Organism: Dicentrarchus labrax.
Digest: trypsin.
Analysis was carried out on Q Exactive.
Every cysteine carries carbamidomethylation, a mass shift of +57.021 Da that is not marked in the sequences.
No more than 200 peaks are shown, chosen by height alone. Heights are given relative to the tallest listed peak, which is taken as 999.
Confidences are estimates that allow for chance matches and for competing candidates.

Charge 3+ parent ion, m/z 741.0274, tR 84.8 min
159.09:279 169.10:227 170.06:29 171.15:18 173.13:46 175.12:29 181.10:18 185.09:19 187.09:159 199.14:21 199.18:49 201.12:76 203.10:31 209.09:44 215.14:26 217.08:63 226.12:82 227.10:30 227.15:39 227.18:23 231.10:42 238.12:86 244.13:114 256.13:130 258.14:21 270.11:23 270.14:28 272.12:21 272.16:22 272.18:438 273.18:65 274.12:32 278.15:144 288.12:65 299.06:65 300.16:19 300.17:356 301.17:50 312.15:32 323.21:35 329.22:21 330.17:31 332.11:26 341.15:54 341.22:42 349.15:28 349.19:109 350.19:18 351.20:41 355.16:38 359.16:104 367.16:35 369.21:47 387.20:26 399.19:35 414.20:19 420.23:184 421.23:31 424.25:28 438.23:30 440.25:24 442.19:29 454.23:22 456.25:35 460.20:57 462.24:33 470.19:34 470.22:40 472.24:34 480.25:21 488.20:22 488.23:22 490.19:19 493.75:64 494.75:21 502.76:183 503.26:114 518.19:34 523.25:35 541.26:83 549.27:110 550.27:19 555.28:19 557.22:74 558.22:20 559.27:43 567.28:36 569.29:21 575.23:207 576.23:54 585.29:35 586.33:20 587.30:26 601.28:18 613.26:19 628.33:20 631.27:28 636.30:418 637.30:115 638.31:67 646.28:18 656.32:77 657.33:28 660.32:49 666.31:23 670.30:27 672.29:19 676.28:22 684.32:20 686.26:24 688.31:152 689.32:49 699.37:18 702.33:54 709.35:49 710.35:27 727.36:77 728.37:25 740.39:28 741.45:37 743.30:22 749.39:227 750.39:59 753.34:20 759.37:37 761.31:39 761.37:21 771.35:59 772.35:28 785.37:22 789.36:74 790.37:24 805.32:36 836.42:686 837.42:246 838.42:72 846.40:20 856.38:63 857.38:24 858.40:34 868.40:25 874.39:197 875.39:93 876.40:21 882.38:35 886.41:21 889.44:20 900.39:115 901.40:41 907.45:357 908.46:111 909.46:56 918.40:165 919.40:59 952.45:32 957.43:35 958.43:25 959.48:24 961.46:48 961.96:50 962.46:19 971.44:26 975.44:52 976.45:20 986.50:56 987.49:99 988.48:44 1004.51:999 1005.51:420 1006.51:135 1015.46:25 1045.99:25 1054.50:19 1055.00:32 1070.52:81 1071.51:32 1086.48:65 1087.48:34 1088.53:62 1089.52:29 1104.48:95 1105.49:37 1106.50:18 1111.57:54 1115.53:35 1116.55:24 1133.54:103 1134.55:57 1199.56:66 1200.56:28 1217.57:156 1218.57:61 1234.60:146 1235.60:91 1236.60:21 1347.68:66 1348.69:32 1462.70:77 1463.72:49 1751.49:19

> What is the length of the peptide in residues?
Its length is 20 residues.

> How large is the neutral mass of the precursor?
2220.060 Da, found by subtracting 1.00728 from the m/z and multiplying the difference by 3.

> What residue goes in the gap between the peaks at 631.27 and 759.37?
A residue mass of 128.09, that of lysine (K), matches the observed gap of 128.10.

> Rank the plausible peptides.
* IWSEDKDITEPASLSEAAMK [firm]

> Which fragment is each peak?
1004.51 [y10], 836.42 [y8], 272.18 [a2], 1005.51 [y10 13C], 636.30 [y6], 907.45 [y9], 300.17 [b2], 159.09 [imm. W], 837.42 [y8 13C], 749.39 [y7], 169.10 [internal PA], 874.39 [b7], 420.23 [y4], 502.76 [y10²⁺], 1217.57 [b10], 1234.60 [y12], 278.15 [y2], 1006.51 [y10 13C2], 256.13 [internal PAS], 637.30 [y6 13C], 503.26 [y10²⁺ 13C], 244.13 [internal DK], 908.46 [y9 13C], 549.27 [y5], 349.19 [y3], 359.16 [internal DKD], 1133.54 [y11], 875.39 [b7 13C], 1235.60 [y12 13C], 238.12 [internal PAS-H2O], 1070.52 [b9-H2O], 1462.70 [y14], 201.12 [internal SL], 838.42 [y8 13C2], 1347.68 [y13], 1199.56 [b10-H2O], 288.12 [internal SEA], 273.18 [a2 13C], 493.75 [y10-H2O²⁺], 217.08 [internal SE], 856.38 [b7-H2O], 1088.53 [b9], 1218.57 [b10 13C], 750.39 [y7 13C], 460.20 [internal SEDK], 1134.55 [y11 13C], 909.46 [y9 13C2], 986.50 [y10-H2O], 961.96 [y18²⁺ 13C], 301.17 [b2 13C], 961.46 [y18²⁺], 369.21 [internal PASL], 173.13 [internal SL-CO], 209.09 [internal EP-H2O], 231.10 [internal TE], 759.37 [b6], 567.28 [y11²⁺], 585.29 [internal PASLSE], 1115.53 [y11-H2O], 399.19 [internal TEPA], 456.25 [internal PASLS], 518.19 [internal WSED], 472.24 [internal DKDI], 274.12 [internal WS], 1071.51 [b9-H2O 13C], 1348.69 [y13 13C], 1055.00 [y19²⁺ 13C], 952.45 [y18-H2O²⁺], 312.15 [internal DIT-H2O], 421.23 [y4 13C], 203.10 [internal TE-CO], 330.17 [internal DIT], 227.10 [internal EP], 631.27 [b5], 1200.56 [b10-H2O 13C], 387.20 [b3], 215.14 [internal IT], 332.11 [internal SED], 1116.55 [y11-H2O 13C], 857.38 [b7-H2O 13C], 270.11 [internal SEA-H2O], 272.16 [internal ASL], 454.23 [y9²⁺], 488.20 [internal EDKD], 1236.60 [y12 13C2], 272.12 [internal EAA], 876.40 [b7 13C2], 684.32 [b12-H2O²⁺], 889.44 [y9-H2O], 846.40 [a7], 962.46 [y18²⁺ 13C2], 550.27 [y5 13C], 1054.50 [y19²⁺], 613.26 [b5-H2O], 350.19 [y3 13C]

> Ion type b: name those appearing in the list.
b2, b3, b5, b6, b7, b9 and b10.

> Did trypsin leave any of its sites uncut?
The enzyme failed to cut after K6, giving a count of 1.